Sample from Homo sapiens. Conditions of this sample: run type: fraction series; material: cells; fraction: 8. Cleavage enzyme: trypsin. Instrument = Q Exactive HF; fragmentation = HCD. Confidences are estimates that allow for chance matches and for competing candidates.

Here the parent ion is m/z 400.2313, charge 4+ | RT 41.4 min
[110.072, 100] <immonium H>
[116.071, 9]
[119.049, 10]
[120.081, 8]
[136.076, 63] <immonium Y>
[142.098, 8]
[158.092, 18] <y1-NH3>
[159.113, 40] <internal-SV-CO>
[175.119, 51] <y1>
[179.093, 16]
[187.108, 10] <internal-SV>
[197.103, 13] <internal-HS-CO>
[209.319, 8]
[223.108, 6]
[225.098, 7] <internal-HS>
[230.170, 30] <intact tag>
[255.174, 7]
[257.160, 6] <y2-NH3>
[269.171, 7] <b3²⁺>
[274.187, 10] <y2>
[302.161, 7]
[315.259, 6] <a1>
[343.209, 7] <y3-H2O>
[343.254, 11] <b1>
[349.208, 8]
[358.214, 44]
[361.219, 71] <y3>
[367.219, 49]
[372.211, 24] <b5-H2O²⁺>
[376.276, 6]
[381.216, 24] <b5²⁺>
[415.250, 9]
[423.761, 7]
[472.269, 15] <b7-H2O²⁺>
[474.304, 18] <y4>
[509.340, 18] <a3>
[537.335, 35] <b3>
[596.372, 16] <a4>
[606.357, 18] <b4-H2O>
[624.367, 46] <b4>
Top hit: [TMT6plex]-LGHSHLSYLSVR 99%
Modifications: a TMT 6/10/11-plex tag on the N-terminus; Chemical formula: C69[13C]4H117N20[15N]O19; Share of listed intensity explained: 77%; Bond coverage: 8 of 11; Protein: Galectin-2 (LGALS2, P05162); Position in protein: 109-120; Organism: Homo sapiens